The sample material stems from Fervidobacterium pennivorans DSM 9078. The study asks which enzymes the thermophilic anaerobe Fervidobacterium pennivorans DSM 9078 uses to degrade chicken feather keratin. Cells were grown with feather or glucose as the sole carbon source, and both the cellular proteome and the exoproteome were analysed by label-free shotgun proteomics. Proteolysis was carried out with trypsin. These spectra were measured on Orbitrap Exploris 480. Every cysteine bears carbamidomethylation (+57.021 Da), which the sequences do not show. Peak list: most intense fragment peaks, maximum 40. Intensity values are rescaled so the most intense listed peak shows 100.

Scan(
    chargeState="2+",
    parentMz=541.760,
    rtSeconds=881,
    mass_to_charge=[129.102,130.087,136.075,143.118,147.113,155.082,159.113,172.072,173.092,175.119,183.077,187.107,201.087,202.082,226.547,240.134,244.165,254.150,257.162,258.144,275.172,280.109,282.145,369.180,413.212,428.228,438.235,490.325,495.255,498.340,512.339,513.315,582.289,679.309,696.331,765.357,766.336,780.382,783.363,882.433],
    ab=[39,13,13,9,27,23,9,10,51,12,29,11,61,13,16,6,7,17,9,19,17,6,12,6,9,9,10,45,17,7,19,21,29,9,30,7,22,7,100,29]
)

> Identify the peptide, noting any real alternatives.
EAVSNSGYQK
Chance of being right: 99%
Next best: none

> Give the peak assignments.
m/z 147.113: y1
m/z 275.172: y2
m/z 438.235: y3
m/z 495.255: y4
m/z 582.289: y5
m/z 696.331: y6
m/z 783.363: y7
m/z 882.433: y8
m/z 201.087: b2
m/z 129.102: y1-18
m/z 130.087: y1-17
m/z 257.162: y2-18
m/z 258.144: y2-17
m/z 679.309: y6-17
m/z 765.357: y7-18
m/z 766.336: y7-17
m/z 183.077: b2-18
m/z 282.145: b3-18
m/z 369.180: b4-18
m/z 173.092: a2
m/z 159.113: int VS-28
m/z 187.107: int VS
m/z 202.082: int SN
m/z 136.075: imm(Y)

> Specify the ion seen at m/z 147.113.
The ion y1 accounts for m/z 147.113: the last residue (K), charge 1+.

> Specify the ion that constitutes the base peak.
The ion at m/z 783.363 is y7, corresponding to the last 7 residues (SNSGYQK), charge 1+.

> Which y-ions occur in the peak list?
y1, y2, y3, y4, y5, y6, y7 and y8.